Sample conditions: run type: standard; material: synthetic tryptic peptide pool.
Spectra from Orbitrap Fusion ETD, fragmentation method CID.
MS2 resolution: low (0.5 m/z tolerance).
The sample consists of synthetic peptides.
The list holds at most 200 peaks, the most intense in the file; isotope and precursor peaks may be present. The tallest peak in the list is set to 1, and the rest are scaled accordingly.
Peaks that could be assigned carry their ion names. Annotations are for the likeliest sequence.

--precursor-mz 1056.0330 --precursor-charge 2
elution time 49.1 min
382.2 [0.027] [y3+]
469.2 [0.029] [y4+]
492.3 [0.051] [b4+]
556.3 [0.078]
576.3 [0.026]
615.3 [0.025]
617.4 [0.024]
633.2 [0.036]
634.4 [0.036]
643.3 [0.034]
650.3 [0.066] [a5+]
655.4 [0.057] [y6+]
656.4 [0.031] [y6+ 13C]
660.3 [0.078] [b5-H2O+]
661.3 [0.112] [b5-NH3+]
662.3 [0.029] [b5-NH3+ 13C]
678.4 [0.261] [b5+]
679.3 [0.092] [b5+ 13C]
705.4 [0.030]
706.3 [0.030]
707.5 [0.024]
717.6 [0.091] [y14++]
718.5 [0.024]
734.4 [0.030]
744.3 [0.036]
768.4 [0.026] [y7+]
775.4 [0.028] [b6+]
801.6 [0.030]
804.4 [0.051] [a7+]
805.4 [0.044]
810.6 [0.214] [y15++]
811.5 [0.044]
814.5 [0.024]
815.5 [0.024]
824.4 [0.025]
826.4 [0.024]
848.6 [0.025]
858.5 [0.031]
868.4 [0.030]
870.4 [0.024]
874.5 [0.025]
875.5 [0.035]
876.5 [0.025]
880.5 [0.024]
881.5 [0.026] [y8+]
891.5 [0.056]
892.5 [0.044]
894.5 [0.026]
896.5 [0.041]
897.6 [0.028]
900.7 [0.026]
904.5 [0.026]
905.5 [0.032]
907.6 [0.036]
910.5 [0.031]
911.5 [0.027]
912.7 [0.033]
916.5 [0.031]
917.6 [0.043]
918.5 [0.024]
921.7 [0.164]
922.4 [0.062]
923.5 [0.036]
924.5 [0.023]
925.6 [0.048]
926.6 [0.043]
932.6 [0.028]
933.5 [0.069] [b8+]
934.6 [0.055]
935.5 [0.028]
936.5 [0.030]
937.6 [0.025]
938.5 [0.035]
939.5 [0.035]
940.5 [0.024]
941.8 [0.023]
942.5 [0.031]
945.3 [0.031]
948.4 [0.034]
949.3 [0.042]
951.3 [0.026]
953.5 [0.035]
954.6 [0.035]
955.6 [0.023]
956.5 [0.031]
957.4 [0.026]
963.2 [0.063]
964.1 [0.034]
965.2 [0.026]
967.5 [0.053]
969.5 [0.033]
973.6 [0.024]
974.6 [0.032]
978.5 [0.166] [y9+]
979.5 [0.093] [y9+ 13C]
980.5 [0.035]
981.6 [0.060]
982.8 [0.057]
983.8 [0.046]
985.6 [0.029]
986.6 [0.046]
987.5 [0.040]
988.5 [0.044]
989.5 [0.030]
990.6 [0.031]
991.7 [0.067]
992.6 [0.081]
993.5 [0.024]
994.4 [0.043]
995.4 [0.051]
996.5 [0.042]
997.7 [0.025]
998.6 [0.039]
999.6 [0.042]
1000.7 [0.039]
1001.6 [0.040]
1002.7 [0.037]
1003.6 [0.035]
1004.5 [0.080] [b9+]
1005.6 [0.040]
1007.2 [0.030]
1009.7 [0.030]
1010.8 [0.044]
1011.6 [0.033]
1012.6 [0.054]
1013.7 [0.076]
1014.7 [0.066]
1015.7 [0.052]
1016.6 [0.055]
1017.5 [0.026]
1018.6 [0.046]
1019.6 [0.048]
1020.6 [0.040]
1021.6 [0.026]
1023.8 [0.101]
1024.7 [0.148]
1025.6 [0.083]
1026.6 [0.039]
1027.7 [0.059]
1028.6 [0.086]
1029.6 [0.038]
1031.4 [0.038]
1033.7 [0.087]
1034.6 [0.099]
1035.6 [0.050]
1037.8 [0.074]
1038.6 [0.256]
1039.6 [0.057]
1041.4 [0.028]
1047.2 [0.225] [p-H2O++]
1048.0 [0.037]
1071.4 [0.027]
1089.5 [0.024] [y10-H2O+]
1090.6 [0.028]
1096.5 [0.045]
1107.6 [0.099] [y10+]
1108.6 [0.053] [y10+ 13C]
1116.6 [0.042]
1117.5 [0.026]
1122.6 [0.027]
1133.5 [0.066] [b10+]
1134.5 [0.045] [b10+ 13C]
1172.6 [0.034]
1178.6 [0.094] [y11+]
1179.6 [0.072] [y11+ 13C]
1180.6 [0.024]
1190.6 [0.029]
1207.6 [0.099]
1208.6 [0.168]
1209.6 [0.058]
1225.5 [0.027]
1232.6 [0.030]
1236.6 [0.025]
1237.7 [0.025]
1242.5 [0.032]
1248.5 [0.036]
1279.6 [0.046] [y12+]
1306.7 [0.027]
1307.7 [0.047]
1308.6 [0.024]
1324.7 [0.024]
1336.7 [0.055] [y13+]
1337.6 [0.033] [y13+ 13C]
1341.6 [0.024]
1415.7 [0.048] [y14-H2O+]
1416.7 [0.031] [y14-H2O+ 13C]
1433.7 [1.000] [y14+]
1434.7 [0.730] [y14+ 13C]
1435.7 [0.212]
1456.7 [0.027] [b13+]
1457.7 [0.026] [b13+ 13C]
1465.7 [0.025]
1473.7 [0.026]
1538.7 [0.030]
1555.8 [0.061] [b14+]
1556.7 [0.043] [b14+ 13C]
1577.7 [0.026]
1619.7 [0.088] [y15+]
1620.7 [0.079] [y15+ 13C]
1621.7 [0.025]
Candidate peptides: {"TNLYWPGTAEPLLVSSPEH": "good"}
Modifications: none | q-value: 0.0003 | Termini: one end was not made by the enzyme | Stretches of unproven order: T1-Y4, P17-H19